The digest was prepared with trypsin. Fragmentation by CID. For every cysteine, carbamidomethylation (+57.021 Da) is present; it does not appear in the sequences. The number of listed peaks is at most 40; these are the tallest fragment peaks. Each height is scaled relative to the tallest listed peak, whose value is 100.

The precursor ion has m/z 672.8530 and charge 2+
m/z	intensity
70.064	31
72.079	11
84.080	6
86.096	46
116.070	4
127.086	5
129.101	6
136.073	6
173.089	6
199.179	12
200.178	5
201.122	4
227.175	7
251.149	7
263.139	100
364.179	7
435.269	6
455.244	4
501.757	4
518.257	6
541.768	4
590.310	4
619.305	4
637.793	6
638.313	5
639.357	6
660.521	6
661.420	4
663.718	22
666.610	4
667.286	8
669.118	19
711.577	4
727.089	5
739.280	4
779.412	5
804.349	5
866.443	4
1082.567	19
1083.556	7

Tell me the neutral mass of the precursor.
A neutral mass of 1343.691 Da follows from (m/z − 1.00728) × 2.

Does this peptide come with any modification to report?
No, nothing to report.

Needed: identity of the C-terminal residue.
Phenylalanine, symbol F.

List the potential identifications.
1. LHIAGFSTGPTPF (0.99)

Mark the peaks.
imm P (70.064); imm L/I (86.096); b2 (251.149); y2 (263.139); b4 (435.269); y5 (518.257); b12 2+ (590.310); y6 (619.305); b6 (639.357); b9-H2O (866.443)

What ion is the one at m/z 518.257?
The peak at m/z 518.257 is the ion y5, which here means the last 5 residues (GPTPF), charge 1+.